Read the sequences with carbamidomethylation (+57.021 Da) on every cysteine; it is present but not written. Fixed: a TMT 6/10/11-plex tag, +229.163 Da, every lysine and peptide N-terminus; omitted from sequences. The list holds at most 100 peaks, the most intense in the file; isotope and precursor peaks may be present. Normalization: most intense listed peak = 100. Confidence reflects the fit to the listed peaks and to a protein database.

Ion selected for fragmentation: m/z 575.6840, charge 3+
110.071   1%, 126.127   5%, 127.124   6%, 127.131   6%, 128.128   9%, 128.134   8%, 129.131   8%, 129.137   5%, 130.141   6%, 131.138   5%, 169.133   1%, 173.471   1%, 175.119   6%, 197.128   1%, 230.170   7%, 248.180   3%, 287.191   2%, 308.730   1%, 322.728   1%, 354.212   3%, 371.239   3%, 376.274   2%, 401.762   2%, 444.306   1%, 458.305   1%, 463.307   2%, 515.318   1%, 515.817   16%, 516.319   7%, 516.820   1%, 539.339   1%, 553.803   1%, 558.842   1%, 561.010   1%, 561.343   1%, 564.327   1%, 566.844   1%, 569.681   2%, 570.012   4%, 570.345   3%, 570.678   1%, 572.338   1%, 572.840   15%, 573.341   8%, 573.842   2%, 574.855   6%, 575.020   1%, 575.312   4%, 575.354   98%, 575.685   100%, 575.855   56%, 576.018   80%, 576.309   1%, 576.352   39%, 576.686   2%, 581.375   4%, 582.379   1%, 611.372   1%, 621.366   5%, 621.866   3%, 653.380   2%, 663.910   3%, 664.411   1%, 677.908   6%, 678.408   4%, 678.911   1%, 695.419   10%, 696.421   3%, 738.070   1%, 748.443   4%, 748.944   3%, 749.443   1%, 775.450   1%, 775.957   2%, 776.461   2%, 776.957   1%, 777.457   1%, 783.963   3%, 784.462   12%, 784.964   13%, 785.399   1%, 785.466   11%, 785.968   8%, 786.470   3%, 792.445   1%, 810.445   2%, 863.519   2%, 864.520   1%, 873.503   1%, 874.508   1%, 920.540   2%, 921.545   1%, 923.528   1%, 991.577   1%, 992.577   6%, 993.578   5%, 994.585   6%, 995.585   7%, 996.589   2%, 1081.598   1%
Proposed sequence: no confident match

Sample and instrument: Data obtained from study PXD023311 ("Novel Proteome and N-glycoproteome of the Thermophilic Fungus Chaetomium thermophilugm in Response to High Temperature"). Biological source: Thermochaetoides thermophila. Recorded for this sample: strain: CGMCC 3.17990; material: mycelium; medium: CCM medium; time: 3 days growth; temperature: 30, 50 and 55 °C mixed in one TMT set; fraction: 17. Protease for the digest: trypsin. These are HCD spectra acquired on Q Exactive Plus.